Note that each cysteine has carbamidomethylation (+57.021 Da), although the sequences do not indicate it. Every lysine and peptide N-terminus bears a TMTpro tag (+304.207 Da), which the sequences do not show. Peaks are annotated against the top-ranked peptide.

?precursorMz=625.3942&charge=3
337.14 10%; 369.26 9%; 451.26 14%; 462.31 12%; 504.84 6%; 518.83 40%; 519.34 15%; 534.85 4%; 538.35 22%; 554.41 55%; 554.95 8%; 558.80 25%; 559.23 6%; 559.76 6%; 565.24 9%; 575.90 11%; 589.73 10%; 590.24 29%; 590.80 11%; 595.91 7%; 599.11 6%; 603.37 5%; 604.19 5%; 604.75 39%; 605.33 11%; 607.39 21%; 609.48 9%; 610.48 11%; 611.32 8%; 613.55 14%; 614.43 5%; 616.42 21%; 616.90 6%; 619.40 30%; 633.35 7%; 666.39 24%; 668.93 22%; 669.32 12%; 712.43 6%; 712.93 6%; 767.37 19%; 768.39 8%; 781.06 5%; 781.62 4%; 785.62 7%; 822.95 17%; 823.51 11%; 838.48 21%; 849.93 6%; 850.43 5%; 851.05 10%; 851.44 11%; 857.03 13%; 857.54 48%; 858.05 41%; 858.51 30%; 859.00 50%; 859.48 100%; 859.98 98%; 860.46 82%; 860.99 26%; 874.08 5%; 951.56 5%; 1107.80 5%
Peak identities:
451.26	y1 +K
538.35	y2 +S
609.48	y3 +A
666.39	y4 +G
767.37	y5 +T
838.48	y6 +A
951.56	y7 +L
369.26	b1++ +K
462.31	b2++ +W
518.83	b3++ +L
1107.80	b4 +A
554.41	b4++
604.75	b5++ +T
633.35	b6++ +G
668.93	b7++ +A
712.43	b8++ +S
595.91	b5-H2O++
619.40	precursor-H2O+++
768.39	y5 iso1
Leading candidate: KWLATGASK
Confidence in the match: 0.99
Molecular formula: C68[13C]21H147N15[15N]6O21; Error: +0.0 ppm; Backbone bonds with an ion: 8 of 8; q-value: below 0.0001; Protein: Secreted tripeptidyl aminopeptidase (KY5_2903c, A0A291Q868); Neutral mass: 1873.161 Da; Residues whose order the peaks leave open: none

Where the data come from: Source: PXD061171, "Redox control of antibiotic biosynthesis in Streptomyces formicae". Sample organism: Streptomyces formicae. Enzyme: trypsin. The mass spectrometer used was Orbitrap Eclipse, with CID as the fragmentation method. The fragment scans are low resolution (about ±0.5 m/z).